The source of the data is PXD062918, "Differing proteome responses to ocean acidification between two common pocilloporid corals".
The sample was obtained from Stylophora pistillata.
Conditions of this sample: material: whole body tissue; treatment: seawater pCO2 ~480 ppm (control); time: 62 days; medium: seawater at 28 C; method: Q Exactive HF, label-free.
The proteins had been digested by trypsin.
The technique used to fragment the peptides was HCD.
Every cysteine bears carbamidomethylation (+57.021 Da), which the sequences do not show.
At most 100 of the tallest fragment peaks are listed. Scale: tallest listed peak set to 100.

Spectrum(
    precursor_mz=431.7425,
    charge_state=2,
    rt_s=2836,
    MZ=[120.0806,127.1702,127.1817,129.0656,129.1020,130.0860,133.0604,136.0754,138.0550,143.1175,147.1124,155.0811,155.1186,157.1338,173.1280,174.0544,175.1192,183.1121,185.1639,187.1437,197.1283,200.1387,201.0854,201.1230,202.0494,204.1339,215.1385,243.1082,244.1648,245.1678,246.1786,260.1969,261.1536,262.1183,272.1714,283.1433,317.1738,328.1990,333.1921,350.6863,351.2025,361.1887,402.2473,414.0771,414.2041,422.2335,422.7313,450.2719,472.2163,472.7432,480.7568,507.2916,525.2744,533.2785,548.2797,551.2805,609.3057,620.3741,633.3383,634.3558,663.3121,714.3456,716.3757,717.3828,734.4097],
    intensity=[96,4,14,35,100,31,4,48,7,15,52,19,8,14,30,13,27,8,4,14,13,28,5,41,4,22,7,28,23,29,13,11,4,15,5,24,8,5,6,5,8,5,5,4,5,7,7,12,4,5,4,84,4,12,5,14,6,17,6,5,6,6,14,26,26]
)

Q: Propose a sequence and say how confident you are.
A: GANIGGFVK
Probability correct: 0.99

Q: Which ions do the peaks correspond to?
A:
y1 147.1124
y2 246.1786
y4 450.2719
y5 507.2916
y6 620.3741
y7 734.4097
b2 129.0656
b3 243.1082
b8 716.3757
y1-18 129.1020
y1-17 130.0860
y7-17 717.3828
precursor-18^2 422.7313
int GGF 262.1183
int GGFV 361.1887
imm. F 120.0806

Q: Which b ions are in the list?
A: b2, b3 and b8.

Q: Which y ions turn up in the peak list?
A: y1, y2, y4, y5, y6 and y7.

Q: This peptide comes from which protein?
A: Glutamate dehydrogenase (gdhA, A0A2B4SR64), residues 430 to 438.

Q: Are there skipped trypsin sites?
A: No site was missed.